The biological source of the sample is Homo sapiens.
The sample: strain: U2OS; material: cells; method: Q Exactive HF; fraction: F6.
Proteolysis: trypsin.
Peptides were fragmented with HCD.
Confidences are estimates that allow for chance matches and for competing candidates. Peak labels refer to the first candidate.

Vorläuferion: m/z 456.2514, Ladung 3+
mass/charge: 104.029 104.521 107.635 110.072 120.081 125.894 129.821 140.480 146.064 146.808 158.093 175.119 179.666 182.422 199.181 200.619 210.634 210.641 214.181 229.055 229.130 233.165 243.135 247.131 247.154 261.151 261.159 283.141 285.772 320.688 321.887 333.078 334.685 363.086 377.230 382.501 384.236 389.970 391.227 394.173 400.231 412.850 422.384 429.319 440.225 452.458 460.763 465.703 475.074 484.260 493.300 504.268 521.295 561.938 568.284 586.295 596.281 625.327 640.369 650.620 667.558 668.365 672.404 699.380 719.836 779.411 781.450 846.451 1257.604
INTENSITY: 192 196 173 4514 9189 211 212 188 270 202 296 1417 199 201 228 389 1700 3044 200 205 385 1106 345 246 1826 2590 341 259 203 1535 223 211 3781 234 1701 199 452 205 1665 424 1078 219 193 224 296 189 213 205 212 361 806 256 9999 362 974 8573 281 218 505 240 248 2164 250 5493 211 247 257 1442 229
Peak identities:
175.119	y1
400.231	y3
200.619	y3^2
229.130	y4^2
586.295	y5
699.380	y6
846.451	y7
384.236	b3
521.295	b4
261.151	b4^2
668.365	b5
334.685	b5^2
781.450	b6
391.227	b6^2
484.260	b8^2
158.093	y1-NH3
440.225	y4-NH3
568.284	y5-H2O
504.268	b4-NH3
493.300	a4
640.369	a5
233.165	int FL-CO
243.135	int LE
261.159	int FL
283.141	int GPQ
110.072	Imm-H
120.081	Imm-F
Top hit: NRLHFLEGPQR (high)
Mods: none
Elemental formula: C60H95N21O16
Calculated monoisotopic mass: 1365.7266 Da
Bond coverage: 7 of 10
Precursor neutral mass: 1365.732 Da
Order taken from the database: N1-L3, P9-Q10